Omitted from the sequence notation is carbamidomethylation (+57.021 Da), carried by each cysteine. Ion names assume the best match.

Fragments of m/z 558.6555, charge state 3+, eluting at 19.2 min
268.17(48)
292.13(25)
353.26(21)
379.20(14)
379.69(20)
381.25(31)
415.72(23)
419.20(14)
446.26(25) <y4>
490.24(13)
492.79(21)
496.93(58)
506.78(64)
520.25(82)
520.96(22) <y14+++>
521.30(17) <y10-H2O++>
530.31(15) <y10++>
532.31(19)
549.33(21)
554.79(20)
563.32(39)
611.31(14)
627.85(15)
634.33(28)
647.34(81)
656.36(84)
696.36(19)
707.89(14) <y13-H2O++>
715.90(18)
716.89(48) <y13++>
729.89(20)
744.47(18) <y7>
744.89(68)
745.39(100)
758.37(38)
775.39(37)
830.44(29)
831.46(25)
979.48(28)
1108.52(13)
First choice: LKEMISEVGKIPTTK
Estimated confidence: highly likely, 90%
Formula: C74H132N18O23S; Calculated mass: 1672.9433 Da; Mass error: +0.8 ppm; Cleavages seen: 5 of 14; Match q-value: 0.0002; Protein: Polyketide synthase type I (MXAN_4300, Q1D4E8); Taxon: Myxococcus xanthus; Observed mass: 1672.945 Da; Residues whose order the peaks leave open: E3-I5, S6-V8, G9-I11, P12-K15

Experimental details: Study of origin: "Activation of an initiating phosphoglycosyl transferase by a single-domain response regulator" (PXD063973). The analysed material came from Myxococcus xanthus DK 1622. The sample: strain: DK1622 background; material: cells. The proteins underwent trypsin digestion. Mass spectrometer Orbitrap Exploris 480, fragmentation HCD.